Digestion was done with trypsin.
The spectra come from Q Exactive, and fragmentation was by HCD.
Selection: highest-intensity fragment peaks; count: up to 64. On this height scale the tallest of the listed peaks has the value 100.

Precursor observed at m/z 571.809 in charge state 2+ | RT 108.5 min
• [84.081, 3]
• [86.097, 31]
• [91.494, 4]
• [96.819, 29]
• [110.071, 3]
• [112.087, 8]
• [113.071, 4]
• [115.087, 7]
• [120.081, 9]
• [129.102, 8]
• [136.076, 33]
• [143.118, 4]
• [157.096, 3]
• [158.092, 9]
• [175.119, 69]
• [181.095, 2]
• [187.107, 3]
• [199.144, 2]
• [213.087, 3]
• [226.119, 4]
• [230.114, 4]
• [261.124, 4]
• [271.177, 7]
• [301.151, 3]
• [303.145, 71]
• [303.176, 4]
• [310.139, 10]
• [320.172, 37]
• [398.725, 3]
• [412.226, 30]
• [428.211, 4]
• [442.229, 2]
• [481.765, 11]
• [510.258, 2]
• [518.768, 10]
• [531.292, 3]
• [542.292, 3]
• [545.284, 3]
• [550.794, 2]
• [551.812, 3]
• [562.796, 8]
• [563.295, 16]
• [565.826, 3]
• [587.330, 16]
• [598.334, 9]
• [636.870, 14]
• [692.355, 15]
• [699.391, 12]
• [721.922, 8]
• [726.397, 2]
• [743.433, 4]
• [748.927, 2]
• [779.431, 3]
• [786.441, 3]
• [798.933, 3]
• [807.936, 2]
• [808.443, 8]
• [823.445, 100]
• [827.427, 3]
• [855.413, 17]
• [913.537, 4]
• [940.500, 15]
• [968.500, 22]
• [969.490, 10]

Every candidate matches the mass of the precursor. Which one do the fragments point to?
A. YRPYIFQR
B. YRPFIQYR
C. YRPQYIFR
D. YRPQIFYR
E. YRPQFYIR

YRPQFYIR, listed as E. The b and y ion matches total 7 for A, 6 for B, 8 for C, 8 for D and 11 for E.

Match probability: 0.99
Labelled peaks:
ion	m/z
y1	175.119
y4	598.334
y5	726.397
y6	823.445
y6 2+	412.226
b2	320.172
b4	545.284
b5	692.355
b6	855.413
b6 2+	428.211
b7	968.500
y1-NH3	158.092
y2-NH3	271.177
y7-NH3 2+	481.765
b2-NH3	303.145
a7	940.500
parent-NH3 2+	563.295
internal PQ	226.119
Imm-L/I	86.097
Imm-R-NH3	112.087
Imm-F	120.081
Imm-Y	136.076